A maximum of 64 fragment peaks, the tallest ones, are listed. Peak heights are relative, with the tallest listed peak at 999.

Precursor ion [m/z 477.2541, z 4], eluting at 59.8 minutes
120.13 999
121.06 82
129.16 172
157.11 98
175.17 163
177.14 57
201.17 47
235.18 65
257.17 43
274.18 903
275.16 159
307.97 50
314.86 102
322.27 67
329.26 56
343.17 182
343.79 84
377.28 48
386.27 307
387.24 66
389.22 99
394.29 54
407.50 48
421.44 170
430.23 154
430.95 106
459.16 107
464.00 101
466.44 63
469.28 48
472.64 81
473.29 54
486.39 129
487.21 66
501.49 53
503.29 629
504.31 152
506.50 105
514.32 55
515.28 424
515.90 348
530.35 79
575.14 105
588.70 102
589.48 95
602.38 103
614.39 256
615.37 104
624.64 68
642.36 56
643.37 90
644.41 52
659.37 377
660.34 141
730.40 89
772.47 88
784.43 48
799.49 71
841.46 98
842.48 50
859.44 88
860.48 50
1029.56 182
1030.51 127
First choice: AIHHALESLGFAGVNDVR (0.99)
Precursor mass error: +0.8 ppm
Cleavages seen: 13 of 17
Protein match: Phosphoribosylformylglycinamidine synthase subunit PurS (purS, A0A147IT07)
Residues the ladder does not order: A1-H4, L9-G10
Interpreted peaks:
120.13 999 Imm-F
121.06 82 n/a
129.16 172 n/a
157.11 98 a2+ or y1-H2O+
175.17 163 y1+
177.14 57 n/a
201.17 47 n/a
235.18 65 n/a
257.17 43 y2-NH3+
274.18 903 y2+
275.16 159 n/a
307.97 50 n/a
314.86 102 n/a
322.27 67 n/a
329.26 56 n/a
343.17 182 n/a
343.79 84 n/a
377.28 48 n/a
386.27 307 n/a
387.24 66 n/a
389.22 99 y3+
394.29 54 n/a
407.50 48 n/a
421.44 170 n/a
430.23 154 b8++
430.95 106 n/a
459.16 107 b4+
464.00 101 n/a
466.44 63 n/a
469.28 48 n/a
472.64 81 n/a
473.29 54 n/a
486.39 129 n/a
487.21 66 n/a
501.49 53 n/a
503.29 629 y4+
504.31 152 y4+ 13C
506.50 105 b10-H2O++
514.32 55 n/a
515.28 424 b10++
515.90 348 n/a
530.35 79 b5+
575.14 105 n/a
588.70 102 b11++
589.48 95 n/a
602.38 103 y5+
614.39 256 n/a
615.37 104 n/a
624.64 68 b12++
642.36 56 y6-NH3+
643.37 90 b6+
644.41 52 n/a
659.37 377 y6+
660.34 141 y6+ 13C
730.40 89 y7+
772.47 88 b7+
784.43 48 n/a
799.49 71 n/a
841.46 98 b8-H2O+
842.48 50 b8-H2O+ 13C
859.44 88 b8+
860.48 50 n/a
1029.56 182 b10+
1030.51 127 b10+ 13C

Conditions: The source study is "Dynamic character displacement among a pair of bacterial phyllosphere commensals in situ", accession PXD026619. Organisms in this study: Rhizobium sp. Leaf68 and Sphingomonas sp. Leaf257. The sample was digested using trypsin. MS instrument: Orbitrap Fusion | fragmentation: HCD. Expect fragment mass errors of up to 0.5 m/z.